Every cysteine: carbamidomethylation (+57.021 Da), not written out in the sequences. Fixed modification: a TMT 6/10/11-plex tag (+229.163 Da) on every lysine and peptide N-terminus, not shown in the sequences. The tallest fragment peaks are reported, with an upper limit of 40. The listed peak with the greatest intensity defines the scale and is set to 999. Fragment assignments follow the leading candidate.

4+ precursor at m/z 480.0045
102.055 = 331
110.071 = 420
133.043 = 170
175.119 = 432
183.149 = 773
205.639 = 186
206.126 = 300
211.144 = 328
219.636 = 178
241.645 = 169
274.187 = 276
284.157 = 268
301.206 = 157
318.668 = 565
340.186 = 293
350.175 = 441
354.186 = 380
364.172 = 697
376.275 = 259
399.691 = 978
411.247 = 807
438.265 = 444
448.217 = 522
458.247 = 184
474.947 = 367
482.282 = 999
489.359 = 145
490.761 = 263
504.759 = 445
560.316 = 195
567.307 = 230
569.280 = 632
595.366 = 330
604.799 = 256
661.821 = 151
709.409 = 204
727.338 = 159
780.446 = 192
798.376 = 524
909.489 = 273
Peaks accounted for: 175.119 (y1), 274.187 (y2), 411.247 (y3), 206.126 (y3++), 482.282 (y4), 241.645 (y4++), 595.366 (y5), 709.409 (y6), 780.446 (y7), 909.489 (y8), 560.316 (y10++), 301.206 (b1), 438.265 (b2), 219.636 (b2++), 567.307 (b3), 284.157 (b3++), 727.338 (b4), 364.172 (b4++), 798.376 (b5), 399.691 (b5++), 448.217 (b6++), 504.759 (b7++), 569.280 (b8++), 604.799 (b9++), 661.821 (b10++), 183.149 (internal PI-CO), 211.144 (internal PI), 340.186 (internal PIE), 102.055 (imm(E)), 110.071 (imm(H)), 133.043 (imm(C(cam)))
Proposed sequence: AHECAPIEANLAHVR
Assignment confidence: 99%
Could also be: none found
Chemical formula: C79[13C]4H134N25[15N]O24S | Calculated mass: 1915.9890 Da | Precursor error: -0.0 ppm | Matched intensity: 81% | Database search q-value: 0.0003 | Protein match: Pyridoxal phosphate homeostasis protein (DQK91_04255, A0A6P1ZJX2) | Precursor neutral mass: 1915.989 Da | Order taken from the database: none

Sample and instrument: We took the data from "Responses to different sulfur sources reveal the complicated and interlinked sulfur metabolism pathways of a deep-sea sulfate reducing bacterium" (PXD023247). The sample was obtained from Oceanidesulfovibrio marinus. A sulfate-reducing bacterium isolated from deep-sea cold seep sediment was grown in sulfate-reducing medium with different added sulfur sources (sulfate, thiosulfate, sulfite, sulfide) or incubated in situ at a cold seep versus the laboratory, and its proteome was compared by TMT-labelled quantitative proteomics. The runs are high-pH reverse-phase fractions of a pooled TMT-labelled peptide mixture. Proteolytic enzyme: trypsin. Acquisition: HCD on Q Exactive Plus.